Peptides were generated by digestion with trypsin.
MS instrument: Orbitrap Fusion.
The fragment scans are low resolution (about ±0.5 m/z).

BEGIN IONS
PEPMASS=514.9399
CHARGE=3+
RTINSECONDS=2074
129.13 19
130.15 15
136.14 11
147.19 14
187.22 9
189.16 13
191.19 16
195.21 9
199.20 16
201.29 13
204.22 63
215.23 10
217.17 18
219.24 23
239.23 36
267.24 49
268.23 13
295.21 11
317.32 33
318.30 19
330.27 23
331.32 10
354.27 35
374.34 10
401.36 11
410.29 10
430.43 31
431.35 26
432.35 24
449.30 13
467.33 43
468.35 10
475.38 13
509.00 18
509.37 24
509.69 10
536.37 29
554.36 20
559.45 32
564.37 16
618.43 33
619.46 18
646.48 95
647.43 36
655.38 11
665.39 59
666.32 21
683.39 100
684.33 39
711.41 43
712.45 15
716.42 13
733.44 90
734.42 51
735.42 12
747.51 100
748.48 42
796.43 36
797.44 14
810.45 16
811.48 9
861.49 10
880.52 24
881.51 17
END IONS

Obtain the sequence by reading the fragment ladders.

The precursor, m/z 514.9399 with charge state 3+, has neutral mass 1541.798 Da.

For the y series, read from the C-terminus and start from water plus a proton (19.018):
y1 147.19: +128.17 = K/Q
y2 204.22: +57.03 = G
y3 317.32: +113.10 = L/I
y4 430.43: +113.11 = L/I
y5 559.45: +129.02 = E
y6 646.48: +87.03 = S
y7 747.51: +101.03 = T
Subtracting the last y ion from MH+: 795.30 = a stretch that the mass alone does not identify

The b series goes from the N-terminus, and its starting value is a proton (1.007):
b2 239.23: +238.22 = a gap (could be H + T, in either order)
b3 354.27: +115.04 = D
b4 467.33: +113.06 = L/I
b5 554.36: +87.03 = S
b6 683.39: +129.03 = E
b7 796.43: +113.04 = L/I

These steps get as far as [238.22 Da]DLSELTSELLG(K/Q), leaving the gaps open. Any L could be I.

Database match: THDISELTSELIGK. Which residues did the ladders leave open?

TH weighs 238.107, for the gap of 238.22.
Whole peptide: calculated 1541.794 Da, measured 1541.798.

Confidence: very high
Explained peaks:
- y1, 147.19
- y2-17, 187.22
- y2, 204.22
- b2, 239.23
- y3, 317.32
- b3, 354.27
- y7^2, 374.34
- y4, 430.43
- b8^2 or b4-18, 449.30
- b4, 467.33
- b4 isotope, 468.35
- parent-18^3, 509.37
- b5-18, 536.37
- b5, 554.36
- y5, 559.45
- y6, 646.48
- y6 isotope, 647.43
- a6, 655.38
- b6-18, 665.39
- b6-18 isotope, 666.32
- b6, 683.39
- b6 isotope, 684.33
- y7, 747.51
- y7 isotope, 748.48
- b7, 796.43
- b7 isotope, 797.44